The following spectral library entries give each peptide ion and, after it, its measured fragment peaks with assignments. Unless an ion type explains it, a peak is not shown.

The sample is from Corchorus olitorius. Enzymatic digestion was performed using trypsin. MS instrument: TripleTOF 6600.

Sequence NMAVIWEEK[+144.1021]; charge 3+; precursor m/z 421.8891
246.093 (100) b2;
289.128 (23) a3;
291.215 (85) y1;
302.154 (23) MAV internal;
317.130 (46) b3;
402.250 (49) y2-H2O;
416.192 (23) b4;
420.251 (62) y2;
531.292 (23) y3-H2O;
549.313 (15) y3;
718.341 (15) y4-NH3;
735.386 (38) y4
Estimated confidence: 99%